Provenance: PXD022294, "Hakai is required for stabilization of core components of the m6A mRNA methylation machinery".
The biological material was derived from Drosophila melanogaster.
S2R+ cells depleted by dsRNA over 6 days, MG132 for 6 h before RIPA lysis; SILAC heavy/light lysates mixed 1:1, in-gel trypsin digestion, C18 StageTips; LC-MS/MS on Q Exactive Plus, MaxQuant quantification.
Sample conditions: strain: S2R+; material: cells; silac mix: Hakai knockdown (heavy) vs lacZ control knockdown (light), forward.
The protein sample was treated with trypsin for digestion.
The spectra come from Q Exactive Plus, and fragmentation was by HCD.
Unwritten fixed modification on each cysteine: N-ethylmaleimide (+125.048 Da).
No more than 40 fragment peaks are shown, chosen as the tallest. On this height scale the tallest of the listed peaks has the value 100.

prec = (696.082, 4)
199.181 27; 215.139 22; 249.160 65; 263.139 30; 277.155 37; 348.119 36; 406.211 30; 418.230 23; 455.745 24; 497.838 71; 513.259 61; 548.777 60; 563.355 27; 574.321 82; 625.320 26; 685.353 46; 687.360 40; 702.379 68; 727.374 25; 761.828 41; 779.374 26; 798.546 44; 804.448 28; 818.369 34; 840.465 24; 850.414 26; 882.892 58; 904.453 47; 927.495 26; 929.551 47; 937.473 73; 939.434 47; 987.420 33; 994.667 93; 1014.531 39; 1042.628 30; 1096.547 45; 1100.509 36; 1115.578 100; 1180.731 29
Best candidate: FRDEEFYKEYDIELW(+15.99)QGVAAEK - 40%
Neutral mass: 2780.299 Da
Fragment annotation:
418.23: y4
574.32: y6
685.35: y7-17
702.38: y7
761.83: b11^2
818.37: b12^2
882.89: b13^2
904.45: y8
939.43: b14^2
987.42: b7